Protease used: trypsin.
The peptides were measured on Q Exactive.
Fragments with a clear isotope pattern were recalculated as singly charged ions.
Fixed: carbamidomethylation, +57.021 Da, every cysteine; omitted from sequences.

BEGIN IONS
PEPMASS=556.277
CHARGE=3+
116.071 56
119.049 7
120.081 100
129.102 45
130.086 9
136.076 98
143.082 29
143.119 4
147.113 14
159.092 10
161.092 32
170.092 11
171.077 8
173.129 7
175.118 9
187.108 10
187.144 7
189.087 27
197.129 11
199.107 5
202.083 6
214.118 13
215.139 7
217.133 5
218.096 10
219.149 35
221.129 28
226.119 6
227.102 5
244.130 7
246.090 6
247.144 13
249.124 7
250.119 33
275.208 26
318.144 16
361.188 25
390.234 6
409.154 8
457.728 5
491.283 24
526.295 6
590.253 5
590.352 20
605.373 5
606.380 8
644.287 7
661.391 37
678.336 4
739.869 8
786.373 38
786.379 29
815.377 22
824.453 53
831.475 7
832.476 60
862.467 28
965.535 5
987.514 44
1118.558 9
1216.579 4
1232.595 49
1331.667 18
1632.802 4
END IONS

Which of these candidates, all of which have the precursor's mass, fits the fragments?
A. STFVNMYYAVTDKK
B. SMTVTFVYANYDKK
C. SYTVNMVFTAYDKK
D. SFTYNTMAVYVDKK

It's A: STFVNMYYAVTDKK. b and y ions with a match: 13 for A, 3 for B, 3 for C and 4 for D.

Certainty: 0.99
Labelled peaks:
| m/z | ion |
|---|---|
| 120.08 | Imm-F |
| 129.10 | y1-18 |
| 130.09 | y1-17 |
| 136.08 | Imm-Y |
| 147.11 | y1 |
| 161.09 | a2 |
| 171.08 | b2-18 |
| 187.11 | y3-17^2+ |
| 189.09 | b2 |
| 214.12 | internal-VN |
| 218.10 | internal-NM-28 |
| 219.15 | internal-FV-28 |
| 221.13 | internal-TF-28 |
| 244.13 | internal-DK |
| 246.09 | internal-NM |
| 247.14 | internal-FV |
| 249.12 | internal-TF |
| 275.21 | y2 |
| 318.14 | b3-18 |
| 361.19 | internal-FVN |
| 390.23 | y3 |
| 409.15 | internal-NMY |
| 491.28 | y4 |
| 590.35 | y5 |
| 661.39 | y6 |
| 739.87 | y12^2+ |
| 824.45 | y7 |
| 987.51 | y8 |
| 1118.56 | y9 |
| 1232.60 | y10 |
| 1331.67 | y11 |